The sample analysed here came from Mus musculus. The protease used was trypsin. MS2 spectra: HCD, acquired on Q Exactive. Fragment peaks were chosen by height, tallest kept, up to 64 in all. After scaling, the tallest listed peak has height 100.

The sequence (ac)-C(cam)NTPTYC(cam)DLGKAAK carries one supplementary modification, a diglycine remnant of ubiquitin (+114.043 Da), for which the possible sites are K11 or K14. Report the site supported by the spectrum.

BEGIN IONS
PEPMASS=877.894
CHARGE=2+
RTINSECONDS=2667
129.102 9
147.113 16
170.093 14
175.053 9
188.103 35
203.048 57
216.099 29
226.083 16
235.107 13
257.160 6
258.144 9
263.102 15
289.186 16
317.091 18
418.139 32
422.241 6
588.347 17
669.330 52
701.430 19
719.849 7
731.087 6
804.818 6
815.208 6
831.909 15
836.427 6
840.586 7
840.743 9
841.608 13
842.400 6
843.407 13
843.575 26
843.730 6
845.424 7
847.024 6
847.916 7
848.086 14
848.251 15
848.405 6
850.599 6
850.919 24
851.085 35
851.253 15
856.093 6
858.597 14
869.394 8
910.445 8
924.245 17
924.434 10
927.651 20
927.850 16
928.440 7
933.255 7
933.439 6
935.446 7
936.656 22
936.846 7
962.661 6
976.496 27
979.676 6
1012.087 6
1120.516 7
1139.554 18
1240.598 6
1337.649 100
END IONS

K11 accounts for y1 at 147.113 and y3 at 289.186, which K14 cannot do. The site is K11, and the peptide is written (ac)-C(cam)NTPTYC(cam)DLGK(gg)AAK.

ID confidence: confident
Peak annotations:
129.102  y1-H2O
147.113  y1
175.053  a1
188.103  int(NT-CO)
203.048  b1
216.099  int(NT)
289.186  y3
317.091  b2
418.139  b3
588.347  y5
669.330  y11^2
701.430  y6
719.849  y12^2
976.496  y8
1139.554  y9
1240.598  y10
1337.649  y11